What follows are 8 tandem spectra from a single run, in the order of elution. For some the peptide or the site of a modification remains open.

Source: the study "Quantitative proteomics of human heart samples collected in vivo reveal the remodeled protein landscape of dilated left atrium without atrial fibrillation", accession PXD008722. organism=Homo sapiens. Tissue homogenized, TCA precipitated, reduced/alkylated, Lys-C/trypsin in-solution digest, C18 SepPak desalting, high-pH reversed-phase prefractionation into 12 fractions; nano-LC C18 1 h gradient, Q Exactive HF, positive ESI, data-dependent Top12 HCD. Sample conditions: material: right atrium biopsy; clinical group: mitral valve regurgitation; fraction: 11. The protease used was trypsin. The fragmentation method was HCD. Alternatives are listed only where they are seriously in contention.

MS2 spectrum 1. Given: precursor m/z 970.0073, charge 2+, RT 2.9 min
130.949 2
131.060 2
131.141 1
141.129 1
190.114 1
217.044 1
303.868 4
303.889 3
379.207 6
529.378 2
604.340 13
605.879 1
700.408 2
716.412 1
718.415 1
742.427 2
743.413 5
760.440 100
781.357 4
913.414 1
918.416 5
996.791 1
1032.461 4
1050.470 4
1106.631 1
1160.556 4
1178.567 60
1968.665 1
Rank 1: not identified
Measured neutral mass: 1938.000 Da

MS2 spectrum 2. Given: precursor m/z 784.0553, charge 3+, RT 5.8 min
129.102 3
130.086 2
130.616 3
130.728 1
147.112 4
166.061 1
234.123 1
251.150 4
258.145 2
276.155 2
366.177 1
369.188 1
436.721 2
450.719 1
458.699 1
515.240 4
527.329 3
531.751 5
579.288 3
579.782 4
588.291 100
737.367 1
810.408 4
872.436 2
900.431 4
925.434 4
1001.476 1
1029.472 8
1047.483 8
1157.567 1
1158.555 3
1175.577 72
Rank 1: no peptide assigned
Measured neutral mass: 2349.144 Da

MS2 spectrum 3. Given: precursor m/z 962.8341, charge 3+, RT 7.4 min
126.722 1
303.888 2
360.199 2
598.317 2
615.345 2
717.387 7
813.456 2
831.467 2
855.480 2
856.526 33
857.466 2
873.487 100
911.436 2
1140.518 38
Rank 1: no reliable match
Measured neutral mass: 2885.480 Da

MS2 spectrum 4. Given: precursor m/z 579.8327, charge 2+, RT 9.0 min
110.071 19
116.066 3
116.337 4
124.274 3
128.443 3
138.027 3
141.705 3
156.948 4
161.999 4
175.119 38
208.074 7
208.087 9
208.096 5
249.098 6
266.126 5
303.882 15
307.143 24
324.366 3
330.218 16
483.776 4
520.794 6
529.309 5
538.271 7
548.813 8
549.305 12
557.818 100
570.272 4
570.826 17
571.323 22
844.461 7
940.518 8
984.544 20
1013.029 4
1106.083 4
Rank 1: no confident match
Measured neutral mass: 1157.651 Da

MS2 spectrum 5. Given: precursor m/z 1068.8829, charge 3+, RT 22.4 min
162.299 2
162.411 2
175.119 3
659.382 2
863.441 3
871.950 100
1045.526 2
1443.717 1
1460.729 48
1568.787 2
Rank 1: not identified
Measured neutral mass: 3203.627 Da

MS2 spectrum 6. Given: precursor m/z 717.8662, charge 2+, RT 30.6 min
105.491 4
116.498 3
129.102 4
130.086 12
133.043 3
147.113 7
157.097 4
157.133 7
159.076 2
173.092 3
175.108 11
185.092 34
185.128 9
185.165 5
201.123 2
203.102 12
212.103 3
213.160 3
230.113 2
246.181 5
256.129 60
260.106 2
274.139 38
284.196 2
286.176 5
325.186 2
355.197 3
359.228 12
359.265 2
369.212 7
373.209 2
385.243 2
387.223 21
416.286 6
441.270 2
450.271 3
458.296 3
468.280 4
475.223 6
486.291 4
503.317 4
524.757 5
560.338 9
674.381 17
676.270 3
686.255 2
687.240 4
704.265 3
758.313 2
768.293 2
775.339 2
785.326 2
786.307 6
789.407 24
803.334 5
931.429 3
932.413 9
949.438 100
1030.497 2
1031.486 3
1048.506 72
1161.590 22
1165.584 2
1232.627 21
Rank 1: unknown
Measured neutral mass: 1433.718 Da

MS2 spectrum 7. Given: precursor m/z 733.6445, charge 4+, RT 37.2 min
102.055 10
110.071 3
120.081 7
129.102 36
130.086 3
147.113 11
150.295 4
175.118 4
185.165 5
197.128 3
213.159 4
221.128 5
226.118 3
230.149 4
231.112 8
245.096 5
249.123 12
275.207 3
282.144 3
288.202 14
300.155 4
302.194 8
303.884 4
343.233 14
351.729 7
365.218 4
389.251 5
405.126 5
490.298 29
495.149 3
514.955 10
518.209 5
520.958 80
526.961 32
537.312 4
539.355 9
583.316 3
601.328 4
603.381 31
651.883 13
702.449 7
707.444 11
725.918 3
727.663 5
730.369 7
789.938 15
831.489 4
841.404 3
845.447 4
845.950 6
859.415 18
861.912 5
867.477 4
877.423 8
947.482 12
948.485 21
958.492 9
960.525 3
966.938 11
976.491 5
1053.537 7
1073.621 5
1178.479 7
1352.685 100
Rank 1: no reliable match
Measured neutral mass: 2930.549 Da

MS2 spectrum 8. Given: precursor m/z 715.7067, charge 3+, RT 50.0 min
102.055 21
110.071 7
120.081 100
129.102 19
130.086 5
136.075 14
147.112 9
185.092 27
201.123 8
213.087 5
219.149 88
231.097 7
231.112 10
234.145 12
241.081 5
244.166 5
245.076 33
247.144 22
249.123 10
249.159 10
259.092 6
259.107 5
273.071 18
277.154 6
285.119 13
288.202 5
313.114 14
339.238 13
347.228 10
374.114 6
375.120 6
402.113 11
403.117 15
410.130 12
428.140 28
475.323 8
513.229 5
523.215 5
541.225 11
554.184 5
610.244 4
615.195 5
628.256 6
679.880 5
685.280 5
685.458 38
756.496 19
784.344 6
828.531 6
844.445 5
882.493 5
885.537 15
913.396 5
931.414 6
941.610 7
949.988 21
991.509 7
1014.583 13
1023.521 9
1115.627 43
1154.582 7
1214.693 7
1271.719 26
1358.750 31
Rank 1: none found
Measured neutral mass: 2144.098 Da